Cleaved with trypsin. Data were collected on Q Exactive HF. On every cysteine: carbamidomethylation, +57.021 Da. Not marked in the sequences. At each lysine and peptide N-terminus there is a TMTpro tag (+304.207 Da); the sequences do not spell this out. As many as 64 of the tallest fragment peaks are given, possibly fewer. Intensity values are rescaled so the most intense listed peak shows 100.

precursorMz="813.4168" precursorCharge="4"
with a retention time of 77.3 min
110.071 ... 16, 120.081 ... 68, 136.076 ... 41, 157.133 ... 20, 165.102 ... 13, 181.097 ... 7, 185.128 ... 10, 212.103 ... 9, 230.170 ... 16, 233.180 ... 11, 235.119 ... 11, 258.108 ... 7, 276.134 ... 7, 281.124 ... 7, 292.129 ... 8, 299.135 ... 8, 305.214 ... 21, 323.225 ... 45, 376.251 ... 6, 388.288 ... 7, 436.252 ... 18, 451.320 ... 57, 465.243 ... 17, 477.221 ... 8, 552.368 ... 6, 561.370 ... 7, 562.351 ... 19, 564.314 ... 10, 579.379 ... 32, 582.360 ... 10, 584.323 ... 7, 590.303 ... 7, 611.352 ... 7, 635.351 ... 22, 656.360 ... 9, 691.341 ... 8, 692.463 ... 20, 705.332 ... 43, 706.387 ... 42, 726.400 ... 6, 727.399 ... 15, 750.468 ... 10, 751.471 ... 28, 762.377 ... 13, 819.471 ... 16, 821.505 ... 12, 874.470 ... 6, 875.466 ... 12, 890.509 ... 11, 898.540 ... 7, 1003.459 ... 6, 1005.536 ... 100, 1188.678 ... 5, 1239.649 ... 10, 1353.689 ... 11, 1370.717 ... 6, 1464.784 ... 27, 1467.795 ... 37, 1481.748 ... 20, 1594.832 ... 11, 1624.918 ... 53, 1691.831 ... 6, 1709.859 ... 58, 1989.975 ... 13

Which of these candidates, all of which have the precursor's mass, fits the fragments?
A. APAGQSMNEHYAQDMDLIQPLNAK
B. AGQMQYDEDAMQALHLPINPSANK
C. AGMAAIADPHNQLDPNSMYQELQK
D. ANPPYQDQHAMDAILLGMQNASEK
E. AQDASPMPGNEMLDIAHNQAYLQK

C
Matching the b and y ions to the spectrum gives 2 for A, 2 for B, 16 for C, 2 for D and 5 for E.

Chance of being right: 99%
Ions assigned:
- y1, 451.320
- y2, 579.379
- y3, 692.463
- y4, 821.505
- b1, 376.251
- b3, 564.314
- b4, 635.351
- b5, 706.387
- b6, 819.471
- b7, 890.509
- b8, 1005.536
- b10, 1239.649
- b11, 1353.689
- b12, 1481.748
- b13, 1594.832
- b14, 1709.859
- y2-H2O, 561.370
- y2-NH3, 562.351
- b17-H2O, 1989.975
- internal-AI-CO, 157.133
- internal-AI, 185.128
- internal-PN, 212.103
- internal-PH, 235.119
- internal-QE, 258.108
- internal-PNS-H2O, 281.124
- internal-YQ, 292.129
- internal-PNS, 299.135
- internal-PHNQ, 477.221
- internal-PHNQL, 590.303
- internal-PHNQLD, 705.332
- immonium H, 110.071
- immonium Y, 136.076
- whole tag, 305.214